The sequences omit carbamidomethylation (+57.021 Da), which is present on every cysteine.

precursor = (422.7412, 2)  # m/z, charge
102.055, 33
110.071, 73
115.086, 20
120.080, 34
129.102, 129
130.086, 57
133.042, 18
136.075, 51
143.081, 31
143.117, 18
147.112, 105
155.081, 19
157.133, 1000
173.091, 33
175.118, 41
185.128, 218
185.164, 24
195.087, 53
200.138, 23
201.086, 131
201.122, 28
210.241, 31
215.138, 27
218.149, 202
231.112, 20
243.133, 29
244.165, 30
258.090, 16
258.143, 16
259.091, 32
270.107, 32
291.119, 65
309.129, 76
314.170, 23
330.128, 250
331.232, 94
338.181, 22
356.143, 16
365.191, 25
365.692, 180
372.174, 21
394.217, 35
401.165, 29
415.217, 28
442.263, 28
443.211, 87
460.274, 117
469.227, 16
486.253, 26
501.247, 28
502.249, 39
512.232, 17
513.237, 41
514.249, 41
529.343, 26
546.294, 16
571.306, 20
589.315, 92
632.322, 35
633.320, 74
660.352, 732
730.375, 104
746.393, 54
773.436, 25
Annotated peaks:
ion	m/z
y1	147.112
y2	218.149
y3	331.232
y4	460.274
y5	589.315
y6	660.352
y7	773.436
b2	185.128
b5	514.249
y1-H2O	129.102
y1-NH3	130.086
y2-H2O	200.138
y2-NH3	201.122
y4-H2O	442.263
y5-H2O	571.306
a2	157.133
a5	486.253
internal AE-CO	173.091
internal AE	201.086
internal EL-CO	215.138
internal EL	243.133
internal EE	259.091
internal IAE	314.170
internal AEE	330.128
internal EEL	372.174
internal IAEE	443.211
imm. E	102.055
Plausible peptides:
- AIAEELAK [99%]
Modifications: none; Chemical formula: C37H65N9O13; Calculated mass: 843.4702 Da; Mass error: -2.8 ppm

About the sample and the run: Source species: Actinia fragacea. Conditions of this sample: extract: SDT buffer protein extract, trypsin digest. Protein cleavage by trypsin. Tandem mass spectra were obtained on Q Exactive HF by means of HCD fragmentation.